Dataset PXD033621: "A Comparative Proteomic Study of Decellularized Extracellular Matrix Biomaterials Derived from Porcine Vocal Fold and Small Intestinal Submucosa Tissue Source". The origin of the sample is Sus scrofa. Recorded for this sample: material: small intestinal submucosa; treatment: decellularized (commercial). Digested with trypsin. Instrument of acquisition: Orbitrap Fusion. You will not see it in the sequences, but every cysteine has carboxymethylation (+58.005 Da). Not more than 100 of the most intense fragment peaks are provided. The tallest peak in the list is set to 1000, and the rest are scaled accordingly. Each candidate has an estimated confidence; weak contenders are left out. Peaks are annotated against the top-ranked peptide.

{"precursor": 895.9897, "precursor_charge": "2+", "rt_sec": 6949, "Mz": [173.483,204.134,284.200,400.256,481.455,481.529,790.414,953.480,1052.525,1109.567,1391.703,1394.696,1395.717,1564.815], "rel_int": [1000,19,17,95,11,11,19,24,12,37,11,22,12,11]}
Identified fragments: y2 at 204.134, y4 at 400.256, y8 at 790.414, y9 at 953.480, y10 at 1052.525, y11 at 1109.567, y14 at 1394.696, y16 at 1564.815, b3 at 284.200, b14 at 1391.703
Best match: ILGLGDLGVYGM[+31.9898]GIPVGK, probability 0.85
Formula: C81H135N19O24S
Theoretical neutral mass: 1789.9648 Da
Backbone bonds with an ion: 9 of 17
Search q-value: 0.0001
Order not shown by the fragments: G5-L7, G11-I14, P15-V16, G17-K18